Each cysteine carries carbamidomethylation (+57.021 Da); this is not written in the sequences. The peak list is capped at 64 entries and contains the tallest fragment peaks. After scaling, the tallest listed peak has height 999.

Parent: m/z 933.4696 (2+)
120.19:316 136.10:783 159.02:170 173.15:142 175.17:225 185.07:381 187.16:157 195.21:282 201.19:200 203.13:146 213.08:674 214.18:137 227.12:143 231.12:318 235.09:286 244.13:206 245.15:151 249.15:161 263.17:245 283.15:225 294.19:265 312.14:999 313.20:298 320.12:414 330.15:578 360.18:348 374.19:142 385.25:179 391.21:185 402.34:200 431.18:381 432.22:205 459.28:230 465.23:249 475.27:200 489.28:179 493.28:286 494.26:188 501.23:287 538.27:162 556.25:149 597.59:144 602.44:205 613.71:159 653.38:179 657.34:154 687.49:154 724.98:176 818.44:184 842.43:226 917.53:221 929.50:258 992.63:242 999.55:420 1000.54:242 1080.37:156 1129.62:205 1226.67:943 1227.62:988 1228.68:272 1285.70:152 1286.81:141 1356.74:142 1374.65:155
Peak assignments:
| m/z | ion |
|---|---|
| 556.25 | y4 |
| 657.34 | y5 |
| 842.43 | y7 |
| 929.50 | y8 |
| 1129.62 | y10 |
| 1226.67 | y11 |
| 687.49 | y12^2+ |
| 818.44 | y14^2+ |
| 231.12 | b2 |
| 330.15 | b3 |
| 493.28 | b4 |
| 391.21 | y3-H2O |
| 538.27 | y4-H2O |
| 1356.74 | y12-NH3 |
| 213.08 | b2-H2O |
| 312.14 | b3-H2O |
| 475.27 | b4-H2O |
| 203.13 | a2 |
| 465.23 | a4 or y8^2+ |
| 120.19 | imm. F |
| 136.10 | imm. Y |
Interpretation: ETVYFPSLSGQTFVYK [99%]
Modified residues: none | Molecular formula: C89H128N18O26 | Monoisotopic mass: 1864.9247 Da | Cleavages seen: 9 of 15 | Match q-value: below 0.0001 | Neutral mass: 1864.925 Da

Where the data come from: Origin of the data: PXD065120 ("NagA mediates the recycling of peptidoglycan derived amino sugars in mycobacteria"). Species of origin: Mycolicibacterium smegmatis. Conditions of this sample: material: whole cells; medium: Middlebrook 7H9; time: mid-exponential phase (OD600 0.8); genotype: nagA deletion mutant. Proteolysis: trypsin. Analysis was carried out on Orbitrap Fusion. Fragment m/z values are accurate only to about 0.5.